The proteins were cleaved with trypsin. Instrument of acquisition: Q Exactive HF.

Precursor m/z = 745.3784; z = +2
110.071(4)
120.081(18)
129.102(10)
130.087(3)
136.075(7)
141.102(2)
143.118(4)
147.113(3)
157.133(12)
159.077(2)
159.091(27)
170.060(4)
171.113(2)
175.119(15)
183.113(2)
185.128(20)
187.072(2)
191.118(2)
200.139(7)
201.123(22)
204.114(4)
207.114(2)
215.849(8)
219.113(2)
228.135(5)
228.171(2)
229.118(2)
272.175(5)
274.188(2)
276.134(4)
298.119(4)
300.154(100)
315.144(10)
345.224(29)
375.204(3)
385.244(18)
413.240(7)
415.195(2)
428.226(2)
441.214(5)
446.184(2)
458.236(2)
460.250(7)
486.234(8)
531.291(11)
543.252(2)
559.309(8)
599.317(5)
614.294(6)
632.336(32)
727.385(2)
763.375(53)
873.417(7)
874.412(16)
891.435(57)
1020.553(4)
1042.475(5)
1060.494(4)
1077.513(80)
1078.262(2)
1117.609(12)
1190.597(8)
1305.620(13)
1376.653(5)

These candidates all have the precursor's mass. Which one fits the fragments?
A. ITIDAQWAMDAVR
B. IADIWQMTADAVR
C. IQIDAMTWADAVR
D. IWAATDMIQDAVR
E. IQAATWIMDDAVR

Option B. Tally of matched b and y ions: 5 for A, 16 for B, 6 for C, 6 for D and 5 for E.

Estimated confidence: 0.99
Annotated peaks: y1+ +R 175.119, y2+ +V 274.188, y3+ +A 345.224, y4+ +D 460.250, y5+ +A 531.291, y6+ +T 632.336, y7+ +M 763.375, y8+ +Q 891.435, y9+ +W 1077.513, y10+ +I 1190.597, y11+ +D 1305.620, y12+ +A 1376.653, b2+ +IA 185.128, b3+ +D 300.154, b4+ +I 413.240, b5+ +W 599.317, y8-H2O+ 873.417, y8-NH3+ 874.412, y9-NH3+ 1060.494, a2+ 157.133, a4+ 385.244, int(AV-CO) 143.118, int(AD-CO) 159.077, int(AV) 171.113, int(AD) 187.072, int(DI-CO) 201.123, int(DI) 229.118, int(WQ) 315.144, int(DIW) 415.195, int(IWQ) 428.226, int(WQM) 446.184, int(ADIW) 486.234, int(DIWQ) 543.252, Imm-W 159.091